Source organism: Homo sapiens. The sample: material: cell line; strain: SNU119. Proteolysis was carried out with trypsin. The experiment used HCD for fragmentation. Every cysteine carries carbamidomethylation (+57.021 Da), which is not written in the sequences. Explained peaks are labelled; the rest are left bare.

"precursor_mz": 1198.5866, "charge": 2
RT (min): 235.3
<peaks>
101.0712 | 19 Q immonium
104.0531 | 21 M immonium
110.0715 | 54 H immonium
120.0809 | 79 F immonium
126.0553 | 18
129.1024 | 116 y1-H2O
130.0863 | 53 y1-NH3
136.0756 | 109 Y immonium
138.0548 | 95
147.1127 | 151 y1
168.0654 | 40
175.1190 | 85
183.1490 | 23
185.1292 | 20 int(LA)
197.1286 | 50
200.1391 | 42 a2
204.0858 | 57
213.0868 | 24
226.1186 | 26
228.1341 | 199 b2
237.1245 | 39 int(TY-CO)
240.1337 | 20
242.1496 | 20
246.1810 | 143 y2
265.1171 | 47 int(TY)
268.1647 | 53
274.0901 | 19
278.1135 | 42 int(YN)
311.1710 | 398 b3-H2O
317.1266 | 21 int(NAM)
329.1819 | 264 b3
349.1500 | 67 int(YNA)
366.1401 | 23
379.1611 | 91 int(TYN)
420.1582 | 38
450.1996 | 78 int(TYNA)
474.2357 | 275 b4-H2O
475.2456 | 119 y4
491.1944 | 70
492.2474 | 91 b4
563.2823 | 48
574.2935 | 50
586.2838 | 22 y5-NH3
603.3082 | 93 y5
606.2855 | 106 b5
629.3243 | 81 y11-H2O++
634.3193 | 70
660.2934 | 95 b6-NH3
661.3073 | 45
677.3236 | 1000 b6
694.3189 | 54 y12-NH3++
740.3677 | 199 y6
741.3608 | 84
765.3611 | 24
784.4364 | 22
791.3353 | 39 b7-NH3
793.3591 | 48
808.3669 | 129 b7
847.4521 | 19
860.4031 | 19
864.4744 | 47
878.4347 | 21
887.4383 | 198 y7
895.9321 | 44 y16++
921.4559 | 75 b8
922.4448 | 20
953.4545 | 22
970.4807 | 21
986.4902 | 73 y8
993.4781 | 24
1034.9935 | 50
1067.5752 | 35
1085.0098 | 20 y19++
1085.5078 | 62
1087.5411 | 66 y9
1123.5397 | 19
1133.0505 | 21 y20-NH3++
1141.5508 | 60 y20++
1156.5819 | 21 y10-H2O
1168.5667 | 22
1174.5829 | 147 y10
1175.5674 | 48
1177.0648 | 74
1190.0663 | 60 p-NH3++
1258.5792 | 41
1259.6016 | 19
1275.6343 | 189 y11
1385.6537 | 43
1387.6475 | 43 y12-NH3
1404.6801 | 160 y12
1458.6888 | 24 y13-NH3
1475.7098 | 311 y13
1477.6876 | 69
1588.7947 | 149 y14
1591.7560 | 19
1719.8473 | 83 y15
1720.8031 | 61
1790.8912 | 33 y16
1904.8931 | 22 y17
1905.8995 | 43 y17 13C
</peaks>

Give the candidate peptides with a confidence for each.
(carb)-AITYNAMLAETSTVFHQNDVK
Chance of being right: 99%